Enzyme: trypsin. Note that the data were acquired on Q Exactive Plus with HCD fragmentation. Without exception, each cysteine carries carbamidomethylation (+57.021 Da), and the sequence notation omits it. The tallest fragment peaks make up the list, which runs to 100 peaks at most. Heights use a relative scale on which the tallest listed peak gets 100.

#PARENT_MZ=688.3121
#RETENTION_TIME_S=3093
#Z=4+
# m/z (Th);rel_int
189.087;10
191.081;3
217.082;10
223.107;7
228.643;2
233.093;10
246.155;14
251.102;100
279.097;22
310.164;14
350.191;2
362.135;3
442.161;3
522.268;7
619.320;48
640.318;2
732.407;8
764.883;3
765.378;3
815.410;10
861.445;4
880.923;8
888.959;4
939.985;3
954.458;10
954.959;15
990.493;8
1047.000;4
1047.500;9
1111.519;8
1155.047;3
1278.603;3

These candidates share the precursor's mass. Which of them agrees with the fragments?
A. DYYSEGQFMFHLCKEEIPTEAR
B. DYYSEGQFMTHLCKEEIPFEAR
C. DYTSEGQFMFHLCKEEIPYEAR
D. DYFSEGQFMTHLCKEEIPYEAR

Answer: B, DYYSEGQFMTHLCKEEIPFEAR. Compare the matched b and y ions: 9 for A, 17 for B, 2 for C and 2 for D.

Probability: 0.99
Fragment assignments: internal-SE-CO 189.09, internal-SE 217.08, y2 246.16, a2 251.10, b2 279.10, y5^2+ 310.16, b3 442.16, y4 522.27, y5 619.32, y6 732.41, y12^2+ 764.88, y13^2+ 815.41, y7 861.45, y14^2+ 880.92, y15^2+ 954.46, y15^2+ iso1 954.96, y8 990.49, y17^2+ 1047.00, y17^2+ iso1 1047.50, y18^2+ 1111.52, y19^2+ 1155.05, y10 1278.60